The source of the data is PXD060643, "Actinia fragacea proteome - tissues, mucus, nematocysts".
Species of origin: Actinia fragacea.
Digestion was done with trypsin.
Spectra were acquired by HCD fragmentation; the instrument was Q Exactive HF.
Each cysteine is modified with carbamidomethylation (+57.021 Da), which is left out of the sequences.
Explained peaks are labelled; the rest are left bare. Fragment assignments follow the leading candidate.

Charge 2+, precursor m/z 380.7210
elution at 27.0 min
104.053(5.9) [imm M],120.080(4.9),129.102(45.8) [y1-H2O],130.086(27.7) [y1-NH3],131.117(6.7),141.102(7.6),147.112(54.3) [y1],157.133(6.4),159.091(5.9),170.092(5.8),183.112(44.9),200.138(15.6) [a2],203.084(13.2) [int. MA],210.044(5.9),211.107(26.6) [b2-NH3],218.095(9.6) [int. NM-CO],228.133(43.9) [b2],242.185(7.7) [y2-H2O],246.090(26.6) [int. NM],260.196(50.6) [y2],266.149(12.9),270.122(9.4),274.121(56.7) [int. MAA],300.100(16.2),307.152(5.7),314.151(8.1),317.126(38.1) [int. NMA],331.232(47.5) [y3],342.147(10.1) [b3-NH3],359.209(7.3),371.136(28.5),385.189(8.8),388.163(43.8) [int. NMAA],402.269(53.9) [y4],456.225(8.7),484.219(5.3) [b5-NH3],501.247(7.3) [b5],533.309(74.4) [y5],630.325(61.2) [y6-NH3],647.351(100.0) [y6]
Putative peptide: LNMAALK, very high
Elemental formula: C33H61N9O9S; Calculated mass: 759.4313 Da; Explained intensity: 81%; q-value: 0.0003